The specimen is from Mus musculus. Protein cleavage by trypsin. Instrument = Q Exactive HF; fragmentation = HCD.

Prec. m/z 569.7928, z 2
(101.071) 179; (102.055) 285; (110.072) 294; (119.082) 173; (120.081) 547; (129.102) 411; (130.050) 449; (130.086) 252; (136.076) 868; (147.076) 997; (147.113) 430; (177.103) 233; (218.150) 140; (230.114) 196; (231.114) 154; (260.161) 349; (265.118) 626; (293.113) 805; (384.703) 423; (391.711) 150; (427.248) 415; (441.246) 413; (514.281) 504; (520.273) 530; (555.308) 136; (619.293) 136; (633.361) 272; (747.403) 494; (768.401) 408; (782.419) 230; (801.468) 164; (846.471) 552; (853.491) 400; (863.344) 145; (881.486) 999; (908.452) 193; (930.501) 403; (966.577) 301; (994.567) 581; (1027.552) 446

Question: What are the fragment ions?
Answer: 102.055: E immonium, 129.102: y(1)-H2O, 130.086: y(1)-NH3, 136.076: Y immonium, 147.113: y(1), 218.150: y(2), 230.114: int. SAA, 265.118: a(2), 293.113: b(2), 520.273: y(6), 633.361: y(7), 747.403: y(8), 846.471: y(9)

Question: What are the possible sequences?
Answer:
* YEVNIGSSAAK (secure)

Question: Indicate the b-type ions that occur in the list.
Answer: b2.

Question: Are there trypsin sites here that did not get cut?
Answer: There are none.

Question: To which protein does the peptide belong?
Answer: FAT atypical cadherin 1 (Fat1, A0A1L1SQU7), residues 2626 to 2636.